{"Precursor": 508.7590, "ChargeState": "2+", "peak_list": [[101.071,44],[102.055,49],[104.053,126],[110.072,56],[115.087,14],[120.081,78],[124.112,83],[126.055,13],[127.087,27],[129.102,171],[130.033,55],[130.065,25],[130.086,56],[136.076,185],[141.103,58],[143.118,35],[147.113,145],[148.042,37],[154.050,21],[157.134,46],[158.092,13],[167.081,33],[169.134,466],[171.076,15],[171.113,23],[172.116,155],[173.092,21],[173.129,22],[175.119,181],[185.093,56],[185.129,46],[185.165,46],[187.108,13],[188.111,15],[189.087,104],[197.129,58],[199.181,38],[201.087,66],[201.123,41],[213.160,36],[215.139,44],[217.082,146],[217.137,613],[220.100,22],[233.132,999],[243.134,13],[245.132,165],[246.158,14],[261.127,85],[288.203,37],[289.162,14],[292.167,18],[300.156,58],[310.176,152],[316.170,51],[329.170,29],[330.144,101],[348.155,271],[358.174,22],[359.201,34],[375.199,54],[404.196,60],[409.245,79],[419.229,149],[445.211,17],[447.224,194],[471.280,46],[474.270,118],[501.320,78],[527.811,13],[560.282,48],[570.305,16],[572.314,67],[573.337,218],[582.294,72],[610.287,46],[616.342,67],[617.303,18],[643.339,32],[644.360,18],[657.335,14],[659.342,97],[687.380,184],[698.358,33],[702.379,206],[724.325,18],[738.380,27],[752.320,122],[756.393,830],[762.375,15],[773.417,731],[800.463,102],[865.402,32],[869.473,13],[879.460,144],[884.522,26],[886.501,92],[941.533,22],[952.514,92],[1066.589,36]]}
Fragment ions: 147.113 = y1 +K; 310.176 = y2 +Y; 409.245 = y3 +V; 572.314 = y4 +Y; 659.342 = y5 +S; 756.393 = y6 +P; 869.473 = y7 +L; 261.127 = b2 +M(ox)L; 445.211 = b4 +PS; 129.102 = y1-H2O; 130.086 = y1-NH3; 292.167 = y2-H2O; 738.380 = y6-H2O; 197.129 = b2-CH4SO; 233.132 = a2; 330.144 = int. PSY-H2O; 348.155 = int. PSY; 447.224 = int. PSYV; 610.287 = int. PSYVY; 104.053 = M immonium; 136.076 = Y immonium
Potential peptides: {"M(ox)LPSYVYK": "99%"}
Modifications: oxidation on M1 | Elemental formula: C48H73N9O13S | Explained intensity: 38% | Backbone bonds with an ion: 7 of 7 | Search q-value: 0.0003 | Precursor neutral mass: 1015.503 Da | Residues whose order the peaks leave open: none

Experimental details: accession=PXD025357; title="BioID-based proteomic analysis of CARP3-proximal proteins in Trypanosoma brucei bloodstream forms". The sample material stems from Trypanosoma brucei. Recorded for this sample: material: cells; time: bloodstream form. Digested with trypsin. The spectra were recorded on Q Exactive. Note that fragments of known charge are reported as if singly charged.